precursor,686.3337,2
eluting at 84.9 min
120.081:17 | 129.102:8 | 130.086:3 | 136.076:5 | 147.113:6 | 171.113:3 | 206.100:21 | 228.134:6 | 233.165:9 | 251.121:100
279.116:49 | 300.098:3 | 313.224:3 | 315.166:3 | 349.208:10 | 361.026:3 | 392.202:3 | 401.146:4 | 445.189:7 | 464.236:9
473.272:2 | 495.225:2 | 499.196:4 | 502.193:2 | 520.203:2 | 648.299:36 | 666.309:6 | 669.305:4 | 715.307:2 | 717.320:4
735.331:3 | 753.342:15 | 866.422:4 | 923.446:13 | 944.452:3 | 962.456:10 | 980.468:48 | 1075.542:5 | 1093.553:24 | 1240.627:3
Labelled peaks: 147.11 (y1 +K) | 349.21 (y3 +TT) | 464.24 (y4 +D) | 666.31 (y5 +W(+15.99)) | 753.34 (y6 +S) | 866.42 (y7 +L) | 923.45 (y8 +G) | 980.47 (y9 +G) | 1093.55 (y10 +I) | 1240.63 (y11 +F) | 279.12 (b2 +MF) | 392.20 (b3 +I) | 129.10 (y1-H2O) | 130.09 (y1-NH3) | 648.30 (y5-H2O) | 735.33 (y6-H2O) | 962.46 (y9-H2O) | 1075.54 (y10-H2O) | 251.12 (a2) | 171.11 (internal IG) | 228.13 (internal IGG) | 315.17 (internal GGLS) | 520.20 (internal W(+15.99)DTT) | 120.08 (immonium F)
Sequence: MFIGGLSW(+15.99)DTTK (good)
Modifications: oxidation on W8
Formula: C62H94N14O19S
Precursor mass error: -0.9 ppm
Observed mass: 1370.653 Da
Order not fixed by the main ion series: none

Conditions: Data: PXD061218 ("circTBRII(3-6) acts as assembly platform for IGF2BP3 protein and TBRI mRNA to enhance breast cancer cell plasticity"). Species sampled: Homo sapiens. Experimental condition: strain: MDA-MB-231; material: cell lysate; extract: RNA pull-down with biotinylated antisense probe, on-bead tryptic digest. Cleavage enzyme: trypsin. Precursors were fragmented using HCD; instrument: Orbitrap Exploris 480.